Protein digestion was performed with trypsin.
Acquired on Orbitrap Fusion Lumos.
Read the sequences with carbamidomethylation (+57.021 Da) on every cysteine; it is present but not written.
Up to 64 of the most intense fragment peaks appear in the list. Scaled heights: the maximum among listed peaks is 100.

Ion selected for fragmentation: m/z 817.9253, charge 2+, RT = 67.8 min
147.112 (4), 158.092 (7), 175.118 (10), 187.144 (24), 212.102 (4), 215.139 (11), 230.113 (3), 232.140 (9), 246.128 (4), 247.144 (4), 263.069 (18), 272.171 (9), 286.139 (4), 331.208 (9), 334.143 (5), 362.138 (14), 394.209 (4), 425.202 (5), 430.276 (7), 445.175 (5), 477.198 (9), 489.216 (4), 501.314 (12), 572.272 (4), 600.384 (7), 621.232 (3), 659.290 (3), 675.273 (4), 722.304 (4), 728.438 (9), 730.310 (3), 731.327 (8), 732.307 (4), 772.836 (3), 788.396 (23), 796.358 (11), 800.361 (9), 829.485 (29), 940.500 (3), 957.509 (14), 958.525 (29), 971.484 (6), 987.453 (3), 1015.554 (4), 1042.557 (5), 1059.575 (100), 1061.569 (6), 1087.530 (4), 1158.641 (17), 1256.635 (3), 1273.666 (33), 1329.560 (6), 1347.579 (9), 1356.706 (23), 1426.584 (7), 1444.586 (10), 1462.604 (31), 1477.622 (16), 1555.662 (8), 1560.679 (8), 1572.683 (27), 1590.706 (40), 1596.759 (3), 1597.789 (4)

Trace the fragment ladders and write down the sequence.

For the precursor at m/z 817.9253 in charge state 2+, the neutral mass is 1633.836 Da.

The y series is read from the C-terminus and starts from water plus a proton (19.018):
y1 175.118: +156.100 = R
y2 232.140: +57.022 = G
y3 331.208: +99.068 = V
y4 430.276: +99.068 = V
y5 501.314: +71.038 = A
y6 600.384: +99.070 = V
y7 728.438: +128.054 = Q
y8 829.485: +101.047 = T
y9 958.525: +129.040 = E
y10 1059.575: +101.050 = T
y11 1158.641: +99.066 = V
y12 1273.666: +115.025 = D
Last y ion to whole peptide (MH+): 361.18 = an unassigned stretch

Reading the b ions from the N-terminus, with a proton (1.007) as the start:
b2 215.139: +214.132 = perhaps L/I + T (order unknown)
b4 477.198: +262.059 = perhaps D + M(+15.99) (order unknown)

Across the two ladders, b 215.139 to the complement of y 1273.666: 147.05 = M(+15.99)

These singly charged ions give only part of the sequence: [gap 214.132]M[Oxidation]DVTETQVAVVGR.

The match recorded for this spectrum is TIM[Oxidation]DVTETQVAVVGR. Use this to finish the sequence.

Gap 214.132 -> TI (214.132)
Calculated mass 1633.835 Da; observed 1633.836 Da.

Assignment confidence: confident
Assigned peaks: [(175.118, "y1"), (232.140, "y2"), (331.208, "y3"), (430.276, "y4"), (501.314, "y5"), (600.384, "y6"), (728.438, "y7"), (829.485, "y8"), (958.525, "y9"), (1059.575, "y10"), (1158.641, "y11"), (1273.666, "y12"), (215.139, "b2"), (477.198, "b4"), (158.092, "y1-NH3"), (1042.557, "y10-NH3"), (1256.635, "y12-NH3"), (1356.706, "y13-CH4SO"), (187.144, "a2"), (212.102, "internal-TQ-H2O"), (230.113, "internal-TQ"), (263.069, "internal-M[Oxidation]D"), (362.138, "internal-M[Oxidation]DV")]